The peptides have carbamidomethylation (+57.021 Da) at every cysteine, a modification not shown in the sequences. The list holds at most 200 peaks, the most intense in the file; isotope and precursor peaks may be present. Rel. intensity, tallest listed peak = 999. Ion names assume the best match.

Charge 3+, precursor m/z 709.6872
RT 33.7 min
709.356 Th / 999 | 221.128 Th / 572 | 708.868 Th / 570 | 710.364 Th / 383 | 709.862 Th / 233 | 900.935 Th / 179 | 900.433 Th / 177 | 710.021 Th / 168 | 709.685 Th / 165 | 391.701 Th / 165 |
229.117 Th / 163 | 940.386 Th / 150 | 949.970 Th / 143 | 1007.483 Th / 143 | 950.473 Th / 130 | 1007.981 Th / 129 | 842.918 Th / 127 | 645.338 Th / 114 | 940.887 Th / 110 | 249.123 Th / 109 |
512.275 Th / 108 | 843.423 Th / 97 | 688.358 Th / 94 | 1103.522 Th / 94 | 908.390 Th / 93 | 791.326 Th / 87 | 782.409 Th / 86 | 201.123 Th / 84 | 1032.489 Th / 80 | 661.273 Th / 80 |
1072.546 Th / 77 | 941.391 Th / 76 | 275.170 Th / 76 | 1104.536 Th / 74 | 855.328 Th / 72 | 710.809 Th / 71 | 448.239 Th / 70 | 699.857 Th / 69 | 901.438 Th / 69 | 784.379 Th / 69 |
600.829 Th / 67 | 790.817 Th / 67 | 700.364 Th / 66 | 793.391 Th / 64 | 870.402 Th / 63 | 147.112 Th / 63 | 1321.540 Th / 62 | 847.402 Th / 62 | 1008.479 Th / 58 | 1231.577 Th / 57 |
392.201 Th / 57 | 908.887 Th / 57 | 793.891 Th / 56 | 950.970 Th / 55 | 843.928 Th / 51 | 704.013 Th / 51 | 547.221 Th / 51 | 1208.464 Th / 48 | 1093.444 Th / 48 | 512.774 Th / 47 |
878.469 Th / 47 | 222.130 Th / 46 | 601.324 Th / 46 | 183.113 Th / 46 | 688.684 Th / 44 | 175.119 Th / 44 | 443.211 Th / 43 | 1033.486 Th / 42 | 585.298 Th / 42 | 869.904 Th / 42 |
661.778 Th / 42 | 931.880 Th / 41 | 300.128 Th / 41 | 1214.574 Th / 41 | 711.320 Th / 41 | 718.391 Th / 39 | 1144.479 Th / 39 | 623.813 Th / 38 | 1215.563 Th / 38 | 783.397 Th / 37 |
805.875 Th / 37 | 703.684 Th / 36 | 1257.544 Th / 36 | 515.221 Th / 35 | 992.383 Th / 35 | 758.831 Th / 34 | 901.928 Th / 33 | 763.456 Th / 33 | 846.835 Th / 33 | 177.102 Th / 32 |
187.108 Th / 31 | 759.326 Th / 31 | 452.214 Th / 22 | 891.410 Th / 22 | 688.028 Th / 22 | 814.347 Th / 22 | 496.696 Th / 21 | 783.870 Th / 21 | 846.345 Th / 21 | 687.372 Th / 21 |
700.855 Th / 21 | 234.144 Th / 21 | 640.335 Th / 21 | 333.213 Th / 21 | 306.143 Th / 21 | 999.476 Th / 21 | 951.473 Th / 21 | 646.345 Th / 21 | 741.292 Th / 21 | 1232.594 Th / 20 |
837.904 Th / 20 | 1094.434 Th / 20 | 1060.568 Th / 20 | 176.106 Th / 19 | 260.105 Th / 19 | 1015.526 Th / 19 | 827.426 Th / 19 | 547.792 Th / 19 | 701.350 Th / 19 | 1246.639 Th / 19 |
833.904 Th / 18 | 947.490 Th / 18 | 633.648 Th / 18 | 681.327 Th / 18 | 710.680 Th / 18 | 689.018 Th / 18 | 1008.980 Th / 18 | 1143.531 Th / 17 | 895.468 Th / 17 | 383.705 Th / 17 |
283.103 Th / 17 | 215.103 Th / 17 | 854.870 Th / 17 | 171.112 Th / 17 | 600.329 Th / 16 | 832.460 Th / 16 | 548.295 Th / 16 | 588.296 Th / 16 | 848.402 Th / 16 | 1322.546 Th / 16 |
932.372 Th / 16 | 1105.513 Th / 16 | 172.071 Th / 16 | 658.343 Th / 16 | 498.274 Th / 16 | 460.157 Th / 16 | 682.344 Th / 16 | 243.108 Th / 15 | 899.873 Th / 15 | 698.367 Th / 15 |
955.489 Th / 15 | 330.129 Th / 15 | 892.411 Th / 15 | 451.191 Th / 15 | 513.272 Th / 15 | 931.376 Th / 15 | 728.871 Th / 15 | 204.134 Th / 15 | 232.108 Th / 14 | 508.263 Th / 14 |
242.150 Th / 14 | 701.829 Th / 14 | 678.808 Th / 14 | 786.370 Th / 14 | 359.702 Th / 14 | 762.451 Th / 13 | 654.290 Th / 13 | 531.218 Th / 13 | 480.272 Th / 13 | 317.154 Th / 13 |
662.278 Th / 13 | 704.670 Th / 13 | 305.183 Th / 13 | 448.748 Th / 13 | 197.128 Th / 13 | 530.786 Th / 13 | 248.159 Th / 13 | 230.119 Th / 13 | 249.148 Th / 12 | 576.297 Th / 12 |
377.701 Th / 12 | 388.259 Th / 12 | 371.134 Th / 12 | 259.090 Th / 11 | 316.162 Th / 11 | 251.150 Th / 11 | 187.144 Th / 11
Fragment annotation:
147.11: y1 +K
234.14: y2 +S
333.21: y3 +V
448.24: y4 +D
585.30: y5 +H
827.43: y7 +EI
728.87: y12(2+)
793.39: y13(2+) +E
842.92: y14(2+) +V
900.43: y15(2+) +D
949.97: y16(2+) +V
633.65: y16(3+)
1007.48: y17(2+) +D
229.12: b2 +LD
443.21: b4 +VD
784.38: y13-H2O(2+)
201.12: a2
703.68: precursor-H2O(3+)
704.01: precursor-NH3(3+)
709.69: precursor(3+)
330.13: int. DVD
230.12: b2+i
710.02: precursor(3+)+i
793.89: y13(2+)+i
843.42: y14(2+)+i
843.93: y14(2+)+2i
900.94: y15(2+)+i
901.44: y15(2+)+2i
950.47: y16(2+)+i
950.97: y16(2+)+2i
951.47: y16(2+)+3i
1007.98: y17(2+)+i
1008.48: y17(2+)+2i
1008.98: y17(2+)+3i
Plausible peptides: {"LDVDVEEEDKKEIHDVSK": "99%"}
Formula: C90H147N23O36; Precursor error: +0.9 ppm; Explained intensity: 25%; From protein: Uncharacterized protein (A0A7M7Q3P4); Residues whose order the peaks leave open: E7-K11, E12-I13
Apparently also in the isolation window: TFGNQCVLDTHNCEM(ox)GTK, 3+, precursor 709.97. Ions: y2 248.16, b2 249.12, y3 305.18, b3 306.14, y4 452.21, y6 741.29, y7 855.33, y8 992.38, y9 1093.44, y10 1208.46, y11 1321.54

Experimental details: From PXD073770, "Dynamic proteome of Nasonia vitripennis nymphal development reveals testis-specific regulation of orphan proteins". Taxon: Nasonia vitripennis. enzyme=trypsin. The instrument in this experiment was Q Exactive HF.